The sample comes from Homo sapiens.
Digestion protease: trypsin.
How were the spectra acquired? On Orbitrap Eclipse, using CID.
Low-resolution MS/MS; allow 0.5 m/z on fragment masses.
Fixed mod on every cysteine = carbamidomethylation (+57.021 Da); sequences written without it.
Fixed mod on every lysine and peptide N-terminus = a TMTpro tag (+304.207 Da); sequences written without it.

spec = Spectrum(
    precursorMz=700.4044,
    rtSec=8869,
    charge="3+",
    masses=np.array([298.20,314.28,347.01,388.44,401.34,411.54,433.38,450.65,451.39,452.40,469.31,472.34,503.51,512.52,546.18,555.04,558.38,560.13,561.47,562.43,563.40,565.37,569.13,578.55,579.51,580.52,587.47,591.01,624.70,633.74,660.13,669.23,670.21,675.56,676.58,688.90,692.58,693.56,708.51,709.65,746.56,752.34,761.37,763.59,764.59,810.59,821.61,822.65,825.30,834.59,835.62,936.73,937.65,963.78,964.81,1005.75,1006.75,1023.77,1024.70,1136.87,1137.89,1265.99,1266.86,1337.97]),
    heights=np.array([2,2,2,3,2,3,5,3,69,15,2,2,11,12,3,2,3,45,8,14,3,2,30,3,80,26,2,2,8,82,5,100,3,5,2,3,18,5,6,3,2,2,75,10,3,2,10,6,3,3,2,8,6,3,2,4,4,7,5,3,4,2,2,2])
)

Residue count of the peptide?
13 residues.

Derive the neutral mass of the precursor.
From (m/z − 1.00728) × 3 we get 2098.191 Da.

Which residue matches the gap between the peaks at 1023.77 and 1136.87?
The gap amounts to 113.10; the matching residue is leucine or isoleucine (L/I) at residue mass 113.08.

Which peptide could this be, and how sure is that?
QFQLDSLEAALQK (confidence 99%)

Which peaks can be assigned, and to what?
451.39 = y1 | 579.51 = y2 | 692.58 = y3 | 347.01 = y3²⁺ | 763.59 = y4 | 963.78 = y6 | 708.51 = b3 | 821.61 = b4 | 936.73 = b5 | 1023.77 = b6 | 512.52 = b6²⁺ | 1136.87 = b7 | 569.13 = b7²⁺ | 633.74 = b8²⁺ | 669.23 = b9²⁺ | 761.37 = b11²⁺ | 561.47 = y2-H2O | 675.56 = y3-NH3 | 503.51 = b6-H2O²⁺ | 560.13 = b7-H2O²⁺ | 624.70 = b8-H2O²⁺ | 660.13 = b9-H2O²⁺ | 562.43 = b2-H2O or y2-NH3 | 452.40 = y1 iso1 | 676.58 = y3-NH3 iso1 | 693.56 = y3 iso1 | 709.65 = b3 iso1 | 764.59 = y4 iso1 | 822.65 = b4 iso1 | 937.65 = b5 iso1 | 964.81 = y6 iso1 | 1024.70 = b6 iso1